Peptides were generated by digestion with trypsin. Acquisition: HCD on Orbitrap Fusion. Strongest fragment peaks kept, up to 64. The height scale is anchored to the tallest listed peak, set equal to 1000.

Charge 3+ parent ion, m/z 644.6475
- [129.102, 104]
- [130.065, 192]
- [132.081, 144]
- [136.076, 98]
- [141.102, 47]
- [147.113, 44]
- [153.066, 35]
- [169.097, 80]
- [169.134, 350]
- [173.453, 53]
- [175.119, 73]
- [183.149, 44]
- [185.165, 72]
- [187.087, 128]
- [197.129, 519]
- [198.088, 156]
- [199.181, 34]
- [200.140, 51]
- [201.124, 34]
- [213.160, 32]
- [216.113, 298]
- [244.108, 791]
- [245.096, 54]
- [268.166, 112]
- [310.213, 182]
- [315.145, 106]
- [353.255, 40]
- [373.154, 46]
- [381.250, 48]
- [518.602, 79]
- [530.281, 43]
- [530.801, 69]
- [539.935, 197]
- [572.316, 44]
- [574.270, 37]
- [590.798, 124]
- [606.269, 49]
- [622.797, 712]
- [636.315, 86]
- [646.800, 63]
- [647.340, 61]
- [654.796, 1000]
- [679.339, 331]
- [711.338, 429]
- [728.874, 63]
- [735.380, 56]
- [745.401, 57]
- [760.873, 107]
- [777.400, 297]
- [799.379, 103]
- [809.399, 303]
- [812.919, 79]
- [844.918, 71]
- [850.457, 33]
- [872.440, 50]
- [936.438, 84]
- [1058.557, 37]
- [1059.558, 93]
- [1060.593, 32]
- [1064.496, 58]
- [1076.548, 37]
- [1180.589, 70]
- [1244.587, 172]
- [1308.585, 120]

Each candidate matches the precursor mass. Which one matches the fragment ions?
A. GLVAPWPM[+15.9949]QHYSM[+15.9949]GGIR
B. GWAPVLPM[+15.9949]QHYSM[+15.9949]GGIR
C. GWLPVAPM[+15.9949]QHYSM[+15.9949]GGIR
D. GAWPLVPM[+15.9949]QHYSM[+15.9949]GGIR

The answer is B, GWAPVLPM[+15.9949]QHYSM[+15.9949]GGIR.

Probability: 99%
Fragment matches: [(136.08, "immonium Y"), (141.10, "int(AP-CO)"), (169.10, "int(AP)"), (169.13, "int(PV-CO)"), (175.12, "y1"), (185.17, "int(VL-CO)"), (197.13, "int(PV)"), (213.16, "int(VL)"), (216.11, "a2"), (244.11, "b2"), (245.10, "int(PM[+15.9949])"), (268.17, "int(APV)"), (310.21, "int(PVL)"), (315.15, "b3"), (373.15, "int(PM[+15.9949]Q)"), (381.25, "int(APVL)"), (539.94, "y14+++"), (572.32, "y6-CH4SO"), (574.27, "y10-CH4SO++"), (606.27, "y10++"), (622.80, "y11-CH4SO++"), (636.32, "y6"), (654.80, "y11++"), (679.34, "y12-CH4SO++"), (711.34, "y12++"), (728.87, "y13-CH4SO++"), (735.38, "y7-CH4SO"), (760.87, "y13++"), (777.40, "y14-CH4SO++"), (799.38, "y7"), (809.40, "y14++"), (812.92, "y15-CH4SO++"), (844.92, "y15++"), (872.44, "y8-CH4SO"), (936.44, "y8"), (1064.50, "y9"), (1244.59, "y11-CH4SO"), (1308.59, "y11")]